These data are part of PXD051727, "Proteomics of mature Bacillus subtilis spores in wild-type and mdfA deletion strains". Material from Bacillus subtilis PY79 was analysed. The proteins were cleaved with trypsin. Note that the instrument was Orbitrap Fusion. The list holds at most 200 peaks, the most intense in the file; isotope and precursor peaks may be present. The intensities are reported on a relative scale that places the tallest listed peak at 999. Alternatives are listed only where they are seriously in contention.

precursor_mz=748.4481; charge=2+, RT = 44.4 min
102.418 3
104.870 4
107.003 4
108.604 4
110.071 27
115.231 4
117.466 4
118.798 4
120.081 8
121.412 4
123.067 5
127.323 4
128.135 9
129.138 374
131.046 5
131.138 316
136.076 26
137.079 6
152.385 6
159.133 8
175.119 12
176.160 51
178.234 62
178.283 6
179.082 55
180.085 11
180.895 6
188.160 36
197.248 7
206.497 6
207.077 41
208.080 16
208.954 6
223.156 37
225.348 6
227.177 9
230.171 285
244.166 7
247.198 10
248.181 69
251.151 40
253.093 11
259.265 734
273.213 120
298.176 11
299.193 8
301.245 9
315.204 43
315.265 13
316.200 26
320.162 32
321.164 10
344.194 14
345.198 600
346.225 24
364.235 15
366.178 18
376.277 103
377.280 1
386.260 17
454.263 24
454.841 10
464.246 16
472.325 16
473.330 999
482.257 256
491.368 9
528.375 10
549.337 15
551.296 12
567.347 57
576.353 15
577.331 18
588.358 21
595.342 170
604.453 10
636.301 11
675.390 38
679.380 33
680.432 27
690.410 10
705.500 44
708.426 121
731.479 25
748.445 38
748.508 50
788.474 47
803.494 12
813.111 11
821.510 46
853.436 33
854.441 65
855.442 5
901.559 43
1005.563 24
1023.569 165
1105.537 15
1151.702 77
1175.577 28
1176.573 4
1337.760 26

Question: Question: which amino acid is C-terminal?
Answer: Lysine (K)

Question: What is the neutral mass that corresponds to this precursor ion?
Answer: Computed: 1494.882 Da. Method: (m/z − 1.00728) × 2.

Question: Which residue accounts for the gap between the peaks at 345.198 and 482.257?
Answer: Delta = 137.059; match: histidine (H) (residue mass 137.059).

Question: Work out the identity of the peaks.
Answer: 376.277 y1+, 473.330 y2+, 588.358 y3+, 675.390 y4+, 788.474 y5+, 901.559 y6+, 1151.702 y8+, 576.353 y8++, 345.198 b1+, 482.257 b2+, 595.342 b3+, 708.426 b4+, 821.510 b5+, 1023.569 b7+, 464.246 b2-H2O+, 577.331 b3-H2O+, 690.410 b4-H2O+, 803.494 b5-H2O+, 1005.563 b7-H2O+, 454.263 a2+, 567.347 a3+, 680.432 a4+, 748.445 p++, 223.156 int HI-CO, 227.177 int II, 251.151 int HI, 364.235 int HII, 110.071 immonium H, 230.171 cleaved tag, 128.135 reporter ion, 129.138 reporter ion, 131.138 reporter ion, 377.280 y1+ isotope

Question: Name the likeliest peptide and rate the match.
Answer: [TMT6plex]-DHIIISDPK[TMT6plex]
Confidence in the match: 99%

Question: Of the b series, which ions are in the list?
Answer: b1, b2, b3, b4, b5 and b7.